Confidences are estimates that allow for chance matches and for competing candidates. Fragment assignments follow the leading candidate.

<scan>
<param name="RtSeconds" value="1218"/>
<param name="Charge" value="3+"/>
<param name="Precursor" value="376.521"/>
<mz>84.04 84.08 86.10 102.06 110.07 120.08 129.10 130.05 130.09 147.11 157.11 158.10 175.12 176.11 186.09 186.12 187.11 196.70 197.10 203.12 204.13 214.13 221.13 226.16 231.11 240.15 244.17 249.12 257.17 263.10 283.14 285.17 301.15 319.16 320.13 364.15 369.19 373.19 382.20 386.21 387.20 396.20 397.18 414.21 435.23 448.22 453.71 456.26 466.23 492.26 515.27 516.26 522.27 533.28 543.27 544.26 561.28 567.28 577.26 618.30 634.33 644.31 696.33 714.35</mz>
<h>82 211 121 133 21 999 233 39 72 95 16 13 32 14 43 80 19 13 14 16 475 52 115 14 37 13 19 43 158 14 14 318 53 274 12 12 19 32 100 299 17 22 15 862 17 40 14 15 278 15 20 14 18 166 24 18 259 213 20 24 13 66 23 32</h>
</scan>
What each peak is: 84.04 = Imm-E-H2O | 84.08 = Imm-K-NH3 | 102.06 = Imm-E | 120.08 = Imm-F | 129.10 = y1-H2O | 130.09 = y1-NH3 | 147.11 = y1 | 186.12 = y2-H2O | 187.11 = y2-NH3 | 197.10 = b2-NH3 | 204.13 = y2 | 214.13 = b2 | 221.13 = internal FT-CO | 231.11 = internal FT-H2O | 249.12 = internal FT | 257.17 = a3 | 263.10 = internal FD | 285.17 = b3 | 301.15 = y3-H2O | 319.16 = y3 | 320.13 = internal FDG | 364.15 = internal TFD | 386.21 = a4 | 396.20 = b4-H2O | 414.21 = b4 | 448.22 = y4-H2O | 453.71 = b8-H2O²⁺ | 466.23 = y4 | 533.28 = a5 | 543.27 = b5-H2O | 561.28 = b5 | 567.28 = y5 | 644.31 = b6-H2O | 696.33 = y6-H2O | 714.35 = y6
Rank 1: RGAEFTFDGK 0.99
PTMs: none
Elemental formula: C50H74N14O16
Precursor neutral mass: 1126.541 Da
Order not fixed by the main ion series: R1-G2

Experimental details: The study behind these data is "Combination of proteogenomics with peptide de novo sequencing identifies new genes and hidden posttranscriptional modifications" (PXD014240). Species of origin: Sordaria macrospora. Sample conditions: strain: R19027 (wild type); genotype: wild type; genome: PRJNA391581; material: mycelium; time: 7 days; medium: BMM liquid medium; method: trypsin digestion, pH 8. Enzyme used for proteolysis: trypsin.